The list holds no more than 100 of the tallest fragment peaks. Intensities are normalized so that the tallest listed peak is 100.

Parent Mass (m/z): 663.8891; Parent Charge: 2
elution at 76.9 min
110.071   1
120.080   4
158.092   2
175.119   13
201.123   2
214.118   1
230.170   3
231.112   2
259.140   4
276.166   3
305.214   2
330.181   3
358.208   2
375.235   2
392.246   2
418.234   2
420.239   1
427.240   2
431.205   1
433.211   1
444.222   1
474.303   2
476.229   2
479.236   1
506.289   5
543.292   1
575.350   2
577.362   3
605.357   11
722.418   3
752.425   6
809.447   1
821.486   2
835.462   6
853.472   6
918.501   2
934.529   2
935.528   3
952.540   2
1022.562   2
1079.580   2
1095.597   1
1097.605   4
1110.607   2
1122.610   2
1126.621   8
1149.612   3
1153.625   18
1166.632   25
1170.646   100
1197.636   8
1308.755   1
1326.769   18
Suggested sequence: (tmtpro)-SNVFTVVTR
Match probability: 0.99
PTMs: a TMTpro tag on the N-terminus; Theoretical neutral mass: 1325.7628 Da; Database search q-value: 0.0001; Observed mass: 1325.764 Da; Order not shown by the fragments: none
Ion assignments:
120.08 imm F
158.09 y1-NH3+
175.12 y1+
259.14 y2-NH3+
276.17 y2+
305.21 whole tag
358.21 y3-NH3+
375.24 y3+
392.25 b1+
474.30 y4+
506.29 b2+
575.35 y5+
577.36 a3+
605.36 b3+
722.42 y6+
752.43 b4+
821.49 y7+
835.46 b5-H2O+
853.47 b5+
918.50 y8-NH3+
934.53 b6-H2O+
935.53 y8+
952.54 b6+
1326.77 p+

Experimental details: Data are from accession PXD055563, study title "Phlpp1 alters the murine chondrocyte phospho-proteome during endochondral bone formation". Biological source: Mus musculus. Sample conditions: material: chondrocytes; extract: total protein (unenriched); fraction: 12. For digestion, trypsin was used. Measured on Orbitrap Fusion Lumos.